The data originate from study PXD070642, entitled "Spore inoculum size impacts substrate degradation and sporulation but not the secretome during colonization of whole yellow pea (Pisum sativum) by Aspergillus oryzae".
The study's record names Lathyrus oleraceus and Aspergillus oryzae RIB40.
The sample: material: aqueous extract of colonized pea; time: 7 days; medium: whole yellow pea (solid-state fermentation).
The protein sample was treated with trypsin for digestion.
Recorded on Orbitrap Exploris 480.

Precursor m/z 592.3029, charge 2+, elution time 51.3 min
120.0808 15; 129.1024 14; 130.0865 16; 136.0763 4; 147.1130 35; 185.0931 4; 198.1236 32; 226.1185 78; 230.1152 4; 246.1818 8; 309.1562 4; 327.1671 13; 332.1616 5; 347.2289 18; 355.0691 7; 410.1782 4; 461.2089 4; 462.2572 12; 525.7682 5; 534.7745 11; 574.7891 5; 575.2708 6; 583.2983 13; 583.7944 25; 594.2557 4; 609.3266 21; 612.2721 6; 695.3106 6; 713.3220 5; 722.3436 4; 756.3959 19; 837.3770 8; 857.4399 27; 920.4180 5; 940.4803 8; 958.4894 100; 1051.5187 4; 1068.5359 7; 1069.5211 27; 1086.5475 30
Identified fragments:
147.1130  y1 +K
246.1818  y2 +V
347.2289  y3 +T
462.2572  y4 +D
609.3266  y5 +F
756.3959  y6 +F
857.4399  y7 +T
958.4894  y8 +T
1086.5475  y9 +Q
226.1185  b2 +PQ
327.1671  b3 +T
837.3770  b7
129.1024  y1-H2O
130.0865  y1-NH3
940.4803  y8-H2O
1068.5359  y9-H2O
1069.5211  y9-NH3
534.7745  y9-H2O(2+)
309.1562  b3-H2O
920.4180  b8-H2O
198.1236  a2
583.2983  parent-H2O(2+)
583.7944  parent-NH3(2+)
230.1152  internal QT
120.0808  immonium F
Interpretation: PQTTFFDTVK
P(correct): 99%
Modifications: none | Calculated mass: 1182.5921 Da | Share of listed intensity explained: 88% | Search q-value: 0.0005 | Protein match: Aspergillopepsin-1 (pepA, Q06902) | Location: 214-223 | Observed mass: 1182.591 Da | Residues the ladder does not order: none